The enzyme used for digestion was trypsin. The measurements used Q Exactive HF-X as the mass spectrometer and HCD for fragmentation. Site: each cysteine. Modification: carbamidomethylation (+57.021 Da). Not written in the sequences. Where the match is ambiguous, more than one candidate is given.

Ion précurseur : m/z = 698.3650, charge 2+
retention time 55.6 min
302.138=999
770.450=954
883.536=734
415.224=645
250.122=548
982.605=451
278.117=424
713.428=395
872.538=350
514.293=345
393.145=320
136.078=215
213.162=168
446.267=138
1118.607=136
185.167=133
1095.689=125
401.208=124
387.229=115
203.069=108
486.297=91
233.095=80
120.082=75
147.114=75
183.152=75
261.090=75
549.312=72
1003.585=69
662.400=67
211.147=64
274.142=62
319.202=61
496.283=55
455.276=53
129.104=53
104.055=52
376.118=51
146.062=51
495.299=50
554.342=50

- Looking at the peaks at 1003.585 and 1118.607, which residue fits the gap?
  Gap 115.022: aspartate (D), residue mass 115.027.

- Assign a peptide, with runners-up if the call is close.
  NYDMPIIMVTAK
Estimated confidence: 99%

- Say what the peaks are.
  104.055 [imm. M], 129.104 [y1-18], 136.078 [imm. Y], 147.114 [y1], 250.122 [a2], 261.090 [b2-17], 278.117 [b2], 319.202 [y3], 376.118 [b3-17], 393.145 [b3], 455.276 [int. MPII], 549.312 [y5], 554.342 [int. PIIMV], 662.400 [y6], 872.538 [y8], 1003.585 [y9], 1118.607 [y10]
Likely co-fragmented peptide: SDVIVIGPGLGLEK (2+), giving 203.069 [b2], 302.138 [b3], 415.224 [b4], 446.267 [y4], 514.293 [b5], 713.428 [y7], 770.450 [y8], 883.536 [y9], 982.605 [y10], 1095.689 [y11]